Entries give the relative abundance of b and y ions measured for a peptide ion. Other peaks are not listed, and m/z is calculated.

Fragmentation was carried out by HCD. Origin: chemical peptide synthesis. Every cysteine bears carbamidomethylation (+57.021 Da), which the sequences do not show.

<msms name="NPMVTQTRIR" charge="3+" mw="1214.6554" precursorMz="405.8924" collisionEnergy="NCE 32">
<masses>175.119 212.103 273.180 288.203 337.209 343.143 387.733 437.267 502.787 545.352 551.313 673.410 774.458</masses>
<heights>23.0 3.0 5.0 6.0 10.0 2.0 55.0 100.0 78.0 2.0 11.0 2.0 3.0</heights>
<assignment>"y1" "b2" "y4^2+" "y2" "y5^2+" "b3" "y6^2+" "y7^2+" "y8^2+" "y4" "y9^2+" "y5" "y6"</assignment>
</msms>

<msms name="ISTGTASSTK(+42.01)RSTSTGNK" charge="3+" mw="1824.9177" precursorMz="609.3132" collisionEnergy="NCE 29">
<masses>147.113 201.123 261.156 318.177 419.225 506.257 531.277 561.299 604.815 648.331 683.850 734.374 754.881 762.884 813.408 856.924 1121.591 1295.655</masses>
<heights>5.0 16.0 1.0 4.0 2.0 1.0 1.0 3.0 10.0 30.0 35.0 22.0 1.0 55.0 100.0 99.0 1.0 1.0</heights>
<assignment>"y1" "b2" "y2" "y3" "y4" "y5" "b6" "y10^2+" "y11^2+" "y12^2+" "y13^2+" "y14^2+" "b15^2+" "y15^2+" "y16^2+" "y17^2+" "y10" "y12"</assignment>
</msms>

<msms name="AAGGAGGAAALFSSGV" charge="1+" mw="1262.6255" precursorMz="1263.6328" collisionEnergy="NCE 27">
<masses>175.108 257.124 262.140 328.162 349.172 385.183 442.204 496.240 513.242 584.279 609.324 655.316 680.361 751.398 768.400 822.436 879.457 915.468 936.479 1002.500 1007.516 1064.537 1089.532 1121.559 1146.554</masses>
<heights>1.0 5.0 2.0 16.0 6.0 7.0 22.0 13.0 55.0 75.0 13.0 100.0 11.0 11.0 82.0 3.0 4.0 41.0 7.0 15.0 3.0 2.0 5.0 8.0 4.0</heights>
<assignment>"y2" "b4" "y3" "b5" "y4" "b6" "b7" "y5" "b8" "b9" "y6" "b10" "y7" "y8" "b11" "y9" "y10" "b12" "y11" "b13" "y12" "y13" "b14" "y14" "b15"</assignment>
</msms>

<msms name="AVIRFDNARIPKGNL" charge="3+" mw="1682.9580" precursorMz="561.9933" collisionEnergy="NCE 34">
<masses>132.102 171.113 246.145 284.197 303.166 431.261 440.298 491.793 522.291 528.314 549.307 578.833 587.366 622.841 627.359 641.398 691.407 700.891 702.393 719.917 757.434 776.939 816.436 887.473</masses>
<heights>21.5 21.5 10.8 1.5 3.1 6.2 7.7 18.5 100.0 18.5 1.5 60.0 1.5 4.6 15.4 6.2 98.4 7.7 61.5 55.4 9.2 35.4 9.2 4.6</heights>
<assignment>"y1" "b2" "y2" "b3" "y3" "y4" "b4" "y9^2+" "b9^2+" "y5" "y10^2+" "b10^2+" "b5" "y11^2+" "b11^2+" "y6" "b12^2+" "y12^2+" "b6" "b13^2+" "y13^2+" "b14^2+" "b7" "b8"</assignment>
</msms>

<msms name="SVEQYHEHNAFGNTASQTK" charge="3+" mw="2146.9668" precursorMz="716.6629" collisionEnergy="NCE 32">
<masses>147.113 187.108 248.160 316.150 376.219 444.209 463.251 477.238 505.720 534.288 562.741 598.260 607.272 635.336 638.307 671.794 700.305 702.829 744.331 749.379 757.326 771.358 806.400 807.850 843.369 852.890 873.374 886.885 916.919 950.914 953.469 981.440 1010.433 1024.506 1124.476 1138.549 1195.513 1275.608 1342.581 1399.603 1404.650 1541.709</masses>
<heights>16.0 100.0 41.0 21.0 12.0 10.0 52.0 2.0 25.0 33.0 85.0 64.0 7.0 29.0 11.0 7.0 6.0 6.0 10.0 23.0 8.0 35.0 94.0 5.0 3.0 28.0 11.0 2.0 12.0 2.0 64.0 54.0 18.0 27.0 6.0 21.0 8.0 15.0 2.0 2.0 7.0 2.0</heights>
<assignment>"y1" "b2" "y2" "b3" "y3" "b4" "y4" "y9^2+" "b8^2+" "y5" "b9^2+" "b10^2+" "b5" "y6" "y12^2+" "b11^2+" "b12^2+" "y13^2+" "b6" "y7" "b13^2+" "y14^2+" "y8" "b14^2+" "b15^2+" "y15^2+" "b7" "b16^2+" "y16^2+" "b17^2+" "y9" "y17^2+" "b8" "y10" "b9" "y11" "b10" "y12" "b11" "b12" "y13" "y14"</assignment>
</msms>

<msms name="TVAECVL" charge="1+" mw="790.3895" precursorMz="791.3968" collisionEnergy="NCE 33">
<masses>201.123 231.170 272.160 391.201 401.203 561.234 660.302</masses>
<heights>100.0 16.0 74.0 42.0 60.0 34.0 12.0</heights>
<assignment>"b2" "y2" "b3" "y3" "b4" "b5" "b6"</assignment>
</msms>

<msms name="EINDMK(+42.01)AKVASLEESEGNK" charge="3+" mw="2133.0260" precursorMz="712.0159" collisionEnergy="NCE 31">
<masses>147.113 243.134 261.156 318.177 447.220 534.252 645.830 663.294 681.349 766.402 773.350 792.337 831.922 889.435 905.421 937.446 946.457 972.482 992.453 1063.490 1162.559 1229.620 1290.654 1361.691</masses>
<heights>20.0 30.0 14.0 26.0 15.0 45.0 12.0 57.0 11.0 46.0 4.0 79.0 45.0 37.0 27.0 11.0 100.0 4.0 76.0 69.0 33.0 4.0 13.0 13.0</heights>
<assignment>"y1" "b2" "y2" "y3" "y4" "y5" "y12^2+" "y6" "y13^2+" "y14^2+" "b6" "y7" "y15^2+" "y16^2+" "y8" "b17^2+" "y17^2+" "b8" "y9" "y10" "y11" "b11" "y12" "y13"</assignment>
</msms>

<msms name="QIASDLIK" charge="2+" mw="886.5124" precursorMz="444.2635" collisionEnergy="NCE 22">
<masses>147.113 242.150 260.197 323.692 373.281 380.234 488.308 575.340 646.377 759.461</masses>
<heights>26.0 12.0 9.0 29.0 11.0 2.0 18.0 48.0 100.0 4.0</heights>
<assignment>"y1" "b2" "y2" "y6^2+" "y3" "y7^2+" "y4" "y5" "y6" "y7"</assignment>
</msms>

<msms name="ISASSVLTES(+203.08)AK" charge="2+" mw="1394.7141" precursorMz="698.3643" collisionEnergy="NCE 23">
<masses>147.113 201.123 218.150 272.160 359.193 446.225 508.261 545.293 637.304 658.377 738.352 759.425 851.436 888.467 950.504 1037.536 1124.568 1195.605 1282.637</masses>
<heights>4.0 78.0 3.0 14.0 27.0 8.0 17.0 41.0 20.0 12.0 57.0 3.0 100.0 8.0 38.0 39.0 43.0 46.0 24.0</heights>
<assignment>"y1" "b2" "y2" "b3" "b4" "b5" "y3" "b6" "y4" "b7" "y5" "b8" "y6" "b9" "y7" "y8" "y9" "y10" "y11"</assignment>
</msms>

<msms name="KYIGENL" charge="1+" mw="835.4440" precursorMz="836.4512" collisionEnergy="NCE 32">
<masses>246.145 292.166 375.187 405.250 432.209 462.271 545.293 591.314 705.357 708.356</masses>
<heights>40.0 31.0 11.0 100.0 20.0 20.0 54.0 73.0 33.0 20.0</heights>
<assignment>"y2" "b2" "y3" "b3" "y4" "b4" "y5" "b5" "b6" "y6"</assignment>
</msms>

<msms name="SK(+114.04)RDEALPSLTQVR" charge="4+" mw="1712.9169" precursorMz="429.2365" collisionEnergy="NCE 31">
<masses>175.119 252.150 274.187 308.692 330.177 365.678 401.196 402.246 457.738 503.294 506.265 549.781 606.323 616.378 703.410 730.348 801.385 914.469 1098.554</masses>
<heights>15.0 7.0 19.0 1.0 2.0 3.0 17.0 48.0 37.0 100.0 13.0 17.0 2.0 17.0 12.0 6.0 24.0 39.0 3.0</heights>
<assignment>"y1" "y4^2+" "y2" "y5^2+" "b2" "b5^2+" "b6^2+" "y3" "b7^2+" "y4" "b8^2+" "b9^2+" "b10^2+" "y5" "y6" "b5" "b6" "b7" "b9"</assignment>
</msms>

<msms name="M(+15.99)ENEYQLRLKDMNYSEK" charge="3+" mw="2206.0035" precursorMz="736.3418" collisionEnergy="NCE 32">
<masses>147.113 276.155 277.085 363.187 391.128 520.171 526.251 564.274 640.294 642.324 698.866 718.846 762.896 771.334 844.427 886.361 908.949 965.970 1030.491 1127.540</masses>
<heights>72.4 21.3 46.8 31.9 19.2 14.9 29.8 6.4 14.9 19.2 36.2 8.5 40.4 42.6 72.4 36.2 51.1 100.0 25.5 8.5</heights>
<assignment>"y1" "y2" "b2" "y3" "b3" "b4" "y4" "y9^2+" "y5" "y10^2+" "y11^2+" "b11^2+" "y12^2+" "y6" "y13^2+" "y7" "y14^2+" "y15^2+" "y16^2+" "y9"</assignment>
</msms>

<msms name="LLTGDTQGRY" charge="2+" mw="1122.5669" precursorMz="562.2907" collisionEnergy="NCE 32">
<masses>182.081 227.175 312.659 328.223 338.182 395.204 449.207 471.754 505.749 523.262 624.310 739.337 796.358 897.406 1010.490</masses>
<heights>7.0 47.0 1.0 6.0 2.0 13.0 9.0 2.0 2.0 10.0 28.0 13.0 36.0 100.0 9.0</heights>
<assignment>"y1" "b2" "y5^2+" "b3" "y2" "y3" "y8^2+" "b9^2+" "y9^2+" "y4" "y5" "y6" "y7" "y8" "y9"</assignment>
</msms>